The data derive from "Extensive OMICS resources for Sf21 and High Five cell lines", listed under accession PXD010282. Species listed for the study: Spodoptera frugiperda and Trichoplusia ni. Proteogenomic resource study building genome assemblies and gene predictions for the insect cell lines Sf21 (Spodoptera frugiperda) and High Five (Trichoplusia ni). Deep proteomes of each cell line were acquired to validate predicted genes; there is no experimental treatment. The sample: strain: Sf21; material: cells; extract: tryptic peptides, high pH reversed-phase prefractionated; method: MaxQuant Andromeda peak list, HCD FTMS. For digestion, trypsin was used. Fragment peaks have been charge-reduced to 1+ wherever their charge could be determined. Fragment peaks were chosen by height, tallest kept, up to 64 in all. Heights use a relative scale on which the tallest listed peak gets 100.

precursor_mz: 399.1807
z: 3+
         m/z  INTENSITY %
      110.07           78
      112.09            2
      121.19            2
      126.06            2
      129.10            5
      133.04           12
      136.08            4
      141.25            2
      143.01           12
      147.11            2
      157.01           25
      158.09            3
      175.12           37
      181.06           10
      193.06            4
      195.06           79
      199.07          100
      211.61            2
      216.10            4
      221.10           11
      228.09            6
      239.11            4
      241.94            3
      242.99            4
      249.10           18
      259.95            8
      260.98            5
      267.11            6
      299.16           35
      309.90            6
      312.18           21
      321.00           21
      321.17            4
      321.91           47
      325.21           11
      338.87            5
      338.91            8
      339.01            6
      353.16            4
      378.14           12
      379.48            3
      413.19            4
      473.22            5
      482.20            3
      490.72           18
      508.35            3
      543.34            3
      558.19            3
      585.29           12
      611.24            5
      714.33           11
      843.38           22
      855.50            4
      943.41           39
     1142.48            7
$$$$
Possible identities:
#1 SQHEELC(cam)HR	almost certain, 99%
Chemical formula: C47H74N18O17S
Error: +0.2 ppm
Matched intensity: 48%
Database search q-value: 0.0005
Residues whose order the peaks leave open: S1-Q2, L6-C7
Annotated peaks: y1 = 175.12, y2 = 312.18, y4 = 585.29, y5 = 714.33, y6 = 843.38, y7(2+) = 490.72, b2 = 216.10, b3 = 353.16, b4 = 482.20, b5 = 611.24, y1-17 = 158.09, y3-17(2+) = 228.09, y6-18(2+) = 413.19, b2-17 = 199.07, int(HE-28) = 239.11, int(HE-18) = 249.10, int(HE) = 267.11, H immonium = 110.07, R-17 immonium = 112.09, C(cam) immonium = 133.04